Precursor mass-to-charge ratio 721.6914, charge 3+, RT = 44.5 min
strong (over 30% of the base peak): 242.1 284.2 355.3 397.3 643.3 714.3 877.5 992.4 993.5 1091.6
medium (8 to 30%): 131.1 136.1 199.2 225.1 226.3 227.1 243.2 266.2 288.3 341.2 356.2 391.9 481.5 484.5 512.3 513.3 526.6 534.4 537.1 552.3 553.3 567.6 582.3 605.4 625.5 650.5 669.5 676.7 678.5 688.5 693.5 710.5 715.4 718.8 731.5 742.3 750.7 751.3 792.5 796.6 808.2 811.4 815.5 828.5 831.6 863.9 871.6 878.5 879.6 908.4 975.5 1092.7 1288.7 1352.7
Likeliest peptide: IQLLNQTNM[+15.9949]VDYAMDIHK [confident, 99%]
Calculated mass: 2162.0500 Da
Explained intensity: 60%
Backbone bonds with an ion: 13 of 17
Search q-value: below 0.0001
Source protein: Eukaryotic translation initiation factor 3 subunit E (TIF3E1, Q9C5Z3)
Location: 46-63
Protein's organism: Arabidopsis thaliana
Neutral mass: 2162.052 Da
Residues the ladder does not order: I1-Q2, L4-N5, N8-M9, H17-K18
Interpreted peaks: imm(Y) (136.1), y3++ (199.2), b2-NH3 (225.1), b2 (242.1), y2-H2O (266.2), y2 (284.2), b3 (355.3), b3 M+1 (356.2), y3 (397.3), y4 (512.3), b9++ (537.1), b5 (582.3), y5 (643.3), y11++ (676.7), b6-NH3 (693.5), b6 (710.5), y6 (714.3), y6 M+1 (715.4), b7 (811.4), y7 (877.5), y7 M+1 (878.5), y8-NH3 (975.5), y8 (992.4), y8 M+1 (993.5), y9 (1091.6), y9 M+1 (1092.7), y11 (1352.7)

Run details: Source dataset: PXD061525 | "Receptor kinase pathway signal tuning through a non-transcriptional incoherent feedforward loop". Sample origin: Arabidopsis thaliana. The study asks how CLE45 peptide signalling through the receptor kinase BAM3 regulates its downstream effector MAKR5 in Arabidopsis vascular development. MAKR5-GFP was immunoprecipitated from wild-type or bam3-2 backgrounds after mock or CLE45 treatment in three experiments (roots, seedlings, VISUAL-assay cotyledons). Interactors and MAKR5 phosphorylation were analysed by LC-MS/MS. The sample: treatment: CLE45 peptide; material: roots; dose: 20 nM; time: 3 h treatment; extract: anti-GFP immunoprecipitate, gel lane 15-250 kDa. Protease for the digest: trypsin. Acquired on Orbitrap Fusion. Fragment masses are of low resolution, good to about 0.5 m/z.